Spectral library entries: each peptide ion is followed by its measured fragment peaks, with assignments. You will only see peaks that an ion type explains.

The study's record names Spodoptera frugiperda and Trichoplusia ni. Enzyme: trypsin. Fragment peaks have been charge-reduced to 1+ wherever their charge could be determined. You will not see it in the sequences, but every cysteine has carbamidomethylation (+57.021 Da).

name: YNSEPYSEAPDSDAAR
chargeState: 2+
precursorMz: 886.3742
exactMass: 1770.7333
ions:
  - [136.076, 48, "immonium Y"]
  - [175.119, 10, "y1"]
  - [184.072, 2, "int NS-H2O"]
  - [189.087, 2, "int SE-CO"]
  - [199.071, 4, "int SE-H2O"]
  - [202.083, 6, "int NS"]
  - [217.082, 7, "int SE"]
  - [233.129, 18, "int PY-CO"]
  - [250.119, 5, "a2"]
  - [261.088, 11, "b2-NH3"]
  - [261.124, 11, "int PY"]
  - [278.114, 40, "b2"]
  - [288.120, 3, "int SEA"]
  - [313.114, 3, "int NSE-H2O"]
  - [317.193, 24, "y3"]
  - [330.146, 3, "int PYS-H2O"]
  - [331.123, 3, "int NSE"]
  - [347.135, 16, "b3-H2O"]
  - [348.154, 4, "int PYS"]
  - [365.145, 14, "b3"]
  - [415.147, 2, "int PDSD"]
  - [432.221, 2, "y4"]
  - [451.180, 2, "int YSEA"]
  - [476.178, 5, "b4-H2O"]
  - [486.184, 2, "int PDSDA"]
  - [494.190, 2, "b4"]
  - [519.252, 28, "y5"]
  - [548.235, 4, "int PYSEA"]
  - [634.279, 2, "y6"]
  - [714.305, 3, "y7-NH3"]
  - [731.331, 43, "y7"]
  - [802.368, 31, "y8"]
  - [913.397, 3, "y9-H2O"]
  - [931.409, 13, "y9"]
  - [1000.434, 2, "y10-H2O"]
  - [1018.443, 31, "y10"]
  - [1181.507, 14, "y11"]
  - [1260.549, 9, "y12-H2O"]
  - [1278.559, 100, "y12"]
  - [1389.595, 2, "y13-H2O"]
  - [1407.602, 3, "y13"]
  - [1494.636, 8, "y14"]
Conf.: 99%

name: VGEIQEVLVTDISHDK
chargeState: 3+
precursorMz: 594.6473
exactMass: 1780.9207
ions:
  - [110.072, 44, "immonium H"]
  - [129.102, 23, "a2"]
  - [130.086, 9, "y1-NH3"]
  - [147.113, 14, "y1"]
  - [157.097, 40, "b2"]
  - [173.129, 8, "int VT-CO"]
  - [183.113, 9, "int VT-H2O"]
  - [185.165, 24, "int VL-CO"]
  - [187.071, 28, "int GE"]
  - [201.123, 30, "int VT"]
  - [213.160, 15, "int VL"]
  - [215.139, 20, "int EI-CO"]
  - [217.082, 7, "int TD"]
  - [225.099, 15, "int SH"]
  - [225.123, 10, "int EI-H2O"]
  - [229.118, 14, "int EV"]
  - [230.114, 8, "int QE-CO"]
  - [240.098, 10, "int QE-H2O"]
  - [242.150, 25, "int IQ"]
  - [243.134, 7, "int EI"]
  - [253.094, 21, "int HD"]
  - [258.109, 28, "int QE"]
  - [262.139, 23, "y2"]
  - [286.140, 40, "b3"]
  - [300.154, 29, "int GEI"]
  - [340.124, 9, "int SHD"]
  - [353.182, 7, "int EIQ-H2O"]
  - [371.193, 18, "int EIQ"]
  - [399.195, 42, "y3"]
  - [470.262, 10, "int IQEV"]
  - [486.231, 56, "y4"]
  - [527.281, 9, "b5"]
  - [599.314, 43, "y5"]
  - [656.326, 26, "b6"]
  - [714.340, 34, "y6"]
  - [755.396, 18, "b7"]
  - [797.377, 9, "y7-H2O"]
  - [815.389, 100, "y7"]
  - [868.478, 8, "b8"]
  - [896.446, 7, "y8-H2O"]
  - [914.457, 60, "y8"]
  - [1027.542, 56, "y9"]
  - [1126.611, 22, "y10"]
  - [1255.654, 18, "y11"]
  - [1365.699, 10, "y12-H2O"]
Conf.: 99%

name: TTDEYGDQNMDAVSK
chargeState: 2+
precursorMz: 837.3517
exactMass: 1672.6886
ions:
  - [129.102, 30, "y1-H2O"]
  - [130.086, 60, "y1-NH3"]
  - [136.076, 45, "immonium Y"]
  - [147.113, 27, "y1"]
  - [175.107, 56, "a2"]
  - [185.092, 52, "b2-H2O"]
  - [199.071, 9, "int TD-H2O"]
  - [203.103, 50, "b2"]
  - [216.134, 17, "y2-H2O"]
  - [217.082, 36, "int TD"]
  - [234.145, 95, "y2"]
  - [244.093, 6, "int DQ"]
  - [245.077, 65, "int DE"]
  - [265.119, 11, "int EY-CO"]
  - [293.113, 7, "int EY"]
  - [300.118, 64, "b3-H2O"]
  - [318.131, 50, "b3"]
  - [328.114, 10, "int TDE-H2O"]
  - [333.213, 28, "y3"]
  - [336.119, 9, "int YGD"]
  - [346.125, 24, "int TDE"]
  - [404.250, 46, "y4"]
  - [408.140, 10, "int DEY"]
  - [419.178, 16, "a4"]
  - [429.163, 21, "b4-H2O"]
  - [432.153, 8, "int NMDA"]
  - [447.173, 33, "b4"]
  - [519.278, 34, "y5"]
  - [650.321, 20, "y6"]
  - [764.366, 23, "y7"]
  - [875.395, 20, "y8-NH3"]
  - [892.424, 22, "y8"]
  - [1007.455, 14, "y9"]
  - [1046.449, 10, "y10-H2O"]
  - [1064.467, 100, "y10"]
  - [1227.533, 49, "y11"]
  - [1471.604, 6, "y13"]
Conf.: 99%

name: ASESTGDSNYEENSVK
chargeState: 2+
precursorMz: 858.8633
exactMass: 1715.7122
ions:
  - [129.102, 22, "y1-H2O"]
  - [130.086, 21, "y1-NH3"]
  - [131.082, 34, "a2"]
  - [136.076, 8, "immonium Y"]
  - [141.066, 59, "b2-H2O"]
  - [147.113, 42, "y1"]
  - [159.076, 58, "b2"]
  - [161.092, 8, "int ST-CO"]
  - [171.076, 29, "int ST-H2O"]
  - [189.087, 29, "int ST"]
  - [199.071, 57, "int SE-H2O"]
  - [202.082, 11, "int SN"]
  - [217.082, 44, "int SE"]
  - [246.181, 14, "y2"]
  - [270.108, 83, "b3-H2O"]
  - [274.103, 11, "int TGD"]
  - [286.103, 25, "int SES-H2O"]
  - [288.119, 17, "b3"]
  - [304.113, 20, "int SES"]
  - [333.213, 26, "y3"]
  - [357.141, 22, "b4-H2O"]
  - [361.135, 10, "int STGD"]
  - [375.153, 8, "b4"]
  - [430.231, 7, "y4-NH3"]
  - [447.256, 48, "y4"]
  - [576.299, 54, "y5"]
  - [687.334, 7, "y6-H2O"]
  - [705.343, 51, "y6"]
  - [868.403, 42, "y7"]
  - [965.418, 8, "y8-NH3"]
  - [982.447, 29, "y8"]
  - [1069.479, 70, "y9"]
  - [1167.472, 7, "y10-NH3"]
  - [1184.505, 35, "y10"]
  - [1223.514, 7, "y11-H2O"]
  - [1224.503, 14, "y11-NH3"]
  - [1241.528, 100, "y11"]
  - [1324.567, 11, "y12-H2O"]
  - [1342.577, 47, "y12"]
  - [1411.593, 8, "y13-H2O"]
  - [1429.610, 14, "y13"]
Conf.: 99%